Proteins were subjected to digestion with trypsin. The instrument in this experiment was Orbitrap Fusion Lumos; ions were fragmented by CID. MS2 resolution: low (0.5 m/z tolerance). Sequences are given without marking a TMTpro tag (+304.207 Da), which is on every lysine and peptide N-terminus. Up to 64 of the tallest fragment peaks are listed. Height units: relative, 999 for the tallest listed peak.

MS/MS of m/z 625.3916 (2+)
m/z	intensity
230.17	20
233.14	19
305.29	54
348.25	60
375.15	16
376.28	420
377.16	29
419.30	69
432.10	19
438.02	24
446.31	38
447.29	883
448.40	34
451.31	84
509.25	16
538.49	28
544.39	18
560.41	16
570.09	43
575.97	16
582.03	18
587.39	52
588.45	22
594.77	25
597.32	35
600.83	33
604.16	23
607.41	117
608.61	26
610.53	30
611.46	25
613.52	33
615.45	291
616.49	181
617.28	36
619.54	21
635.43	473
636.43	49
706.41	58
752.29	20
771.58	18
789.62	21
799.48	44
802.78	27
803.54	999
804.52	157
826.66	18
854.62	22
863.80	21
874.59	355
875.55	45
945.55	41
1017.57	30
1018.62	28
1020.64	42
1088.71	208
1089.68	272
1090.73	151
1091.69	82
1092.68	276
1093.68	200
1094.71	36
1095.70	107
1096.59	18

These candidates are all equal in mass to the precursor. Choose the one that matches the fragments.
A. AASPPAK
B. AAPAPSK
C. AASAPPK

(B)

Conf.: very high, 98%
Fragment ions: 348.25 is a1, 376.28 is b1, 377.16 is b1 13C, 419.30 is a2, 447.29 is b2, 448.40 is b2 13C, 451.31 is y1, 538.49 is y2, 544.39 is b3, 587.39 is a4, 597.32 is b4-H2O, 615.45 is b4, 635.43 is y3, 636.43 is y3 13C, 706.41 is y4, 799.48 is b6, 803.54 is y5, 804.52 is y5 13C, 874.59 is y6, 875.55 is y6 13C